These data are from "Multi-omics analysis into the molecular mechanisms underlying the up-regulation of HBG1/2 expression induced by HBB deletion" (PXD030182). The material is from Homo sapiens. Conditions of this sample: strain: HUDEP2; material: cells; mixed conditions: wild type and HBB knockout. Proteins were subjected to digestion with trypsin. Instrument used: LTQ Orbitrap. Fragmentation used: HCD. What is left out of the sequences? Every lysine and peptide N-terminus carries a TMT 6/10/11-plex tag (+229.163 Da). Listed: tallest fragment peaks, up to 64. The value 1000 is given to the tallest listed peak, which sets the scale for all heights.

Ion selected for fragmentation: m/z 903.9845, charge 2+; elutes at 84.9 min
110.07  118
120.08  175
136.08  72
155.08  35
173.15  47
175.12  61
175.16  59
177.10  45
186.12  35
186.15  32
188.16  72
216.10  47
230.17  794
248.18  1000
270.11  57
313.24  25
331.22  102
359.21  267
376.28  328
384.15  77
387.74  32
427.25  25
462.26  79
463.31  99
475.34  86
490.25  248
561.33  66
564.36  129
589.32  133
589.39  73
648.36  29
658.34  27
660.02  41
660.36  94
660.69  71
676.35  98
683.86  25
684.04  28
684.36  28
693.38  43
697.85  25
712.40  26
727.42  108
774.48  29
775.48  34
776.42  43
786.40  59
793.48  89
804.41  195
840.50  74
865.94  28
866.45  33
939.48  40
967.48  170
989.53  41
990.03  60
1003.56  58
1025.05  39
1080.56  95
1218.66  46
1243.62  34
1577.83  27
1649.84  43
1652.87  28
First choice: EMVSQYLYTSK
Est. probability: 0.90
Error: -5.2 ppm; Bonds covered: 10 of 10; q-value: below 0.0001; Protein: Protein diaphanous homolog 1 (DIAPH1, O60610); Species: Homo sapiens; Order not shown by the fragments: none
Peak labels:
376.28 y1
463.31 y2
564.36 y3
727.42 y4
840.50 y5
1003.56 y6
1218.66 y8
359.21 b1
490.25 b2
589.32 b3
676.35 b4
804.41 b5
967.48 b6
1080.56 b7
1243.62 b8
658.34 b4-18
786.40 b5-18
331.22 a1
462.26 a2
561.33 a3
648.36 a4
776.42 a5
939.48 a6
136.08 imm Y
230.17 cleaved tag